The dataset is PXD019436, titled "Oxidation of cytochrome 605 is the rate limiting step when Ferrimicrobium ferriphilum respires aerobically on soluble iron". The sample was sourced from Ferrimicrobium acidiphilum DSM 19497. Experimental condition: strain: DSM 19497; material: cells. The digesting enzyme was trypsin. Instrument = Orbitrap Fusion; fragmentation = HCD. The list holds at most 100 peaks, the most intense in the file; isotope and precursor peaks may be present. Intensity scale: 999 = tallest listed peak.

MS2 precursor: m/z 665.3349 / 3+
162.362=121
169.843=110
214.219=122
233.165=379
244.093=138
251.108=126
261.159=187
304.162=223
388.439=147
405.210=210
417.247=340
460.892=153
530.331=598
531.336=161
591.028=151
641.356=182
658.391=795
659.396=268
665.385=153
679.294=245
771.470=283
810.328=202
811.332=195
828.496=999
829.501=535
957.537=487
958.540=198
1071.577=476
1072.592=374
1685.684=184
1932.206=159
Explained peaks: 233.165: a2+ | 244.093: internal-NE | 261.159: b2+ | 304.162: y2+ | 417.247: y3+ | 530.331: y4+ | 531.336: y4+ M+1 | 641.356: y5-NH3+ | 658.391: y5+ | 659.396: y5+ M+1 | 679.294: b6+ | 771.470: y6+ | 810.328: b7+ | 811.332: b7+ M+1 | 828.496: y7+ | 829.501: y7+ M+1 | 957.537: y8+ | 958.540: y8+ M+1 | 1071.577: y9+
First choice: FLSDSEMLNEGLQLIER, probability 0.99
Calculated mass: 1992.9826 Da
Explained intensity: 77%
Cleavages seen: 11 of 16
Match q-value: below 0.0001
Precursor neutral mass: 1992.983 Da
Order not shown by the fragments: F1-L2, S3-E6, E16-R17